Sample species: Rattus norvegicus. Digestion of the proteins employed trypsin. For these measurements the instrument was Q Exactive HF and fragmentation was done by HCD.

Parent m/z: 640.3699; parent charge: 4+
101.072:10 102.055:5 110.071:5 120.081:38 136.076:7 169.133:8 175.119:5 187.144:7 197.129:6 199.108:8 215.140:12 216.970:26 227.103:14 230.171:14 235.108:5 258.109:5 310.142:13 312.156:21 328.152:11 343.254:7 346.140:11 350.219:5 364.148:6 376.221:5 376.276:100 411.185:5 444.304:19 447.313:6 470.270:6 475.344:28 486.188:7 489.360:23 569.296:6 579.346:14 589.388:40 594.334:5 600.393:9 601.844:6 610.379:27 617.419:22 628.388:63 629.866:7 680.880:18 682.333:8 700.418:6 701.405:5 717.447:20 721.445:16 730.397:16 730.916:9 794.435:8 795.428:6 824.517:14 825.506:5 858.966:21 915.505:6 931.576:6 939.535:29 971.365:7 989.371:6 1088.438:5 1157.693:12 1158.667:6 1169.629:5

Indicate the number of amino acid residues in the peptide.
Residue count: 19.

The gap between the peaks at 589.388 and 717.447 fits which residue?
Here the gap is 128.059, a match for glutamine (Q) with its residue mass of 128.059.

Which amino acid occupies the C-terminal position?
Lysine (K).

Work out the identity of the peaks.
376.276 y1 +K[TMT6plex], 475.344 y2 +V, 589.388 y3 +N, 717.447 y4 +Q, 931.576 y6 +TL, 579.346 y8^2 +PE, 629.866 y9^2 +T, 343.254 b1 +[TMT6plex]-L, 444.304 b2 +T, 628.388 b4 +PS, 824.517 b6 +PV, 939.535 b7 +D, 700.418 y4-17, 858.966 y13-18^2, 610.379 b4-18, 1169.629 b9-18, 600.393 a4, 169.133 PV-28 internal, 187.144 TI-28 internal, 197.129 PV internal, 199.108 TP internal, 215.140 TI internal, 227.103 PE internal, 310.142 TPE-18 internal, 312.156 PVD internal, 328.152 TPE internal, 569.296 PETLQ internal, 101.072 immonium Q, 102.055 immonium E, 120.081 immonium F, 230.171 whole tag

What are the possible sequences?
[TMT6plex]-LTPSPVDFTITPETLQNVK[TMT6plex]
Confidence in the match: very strong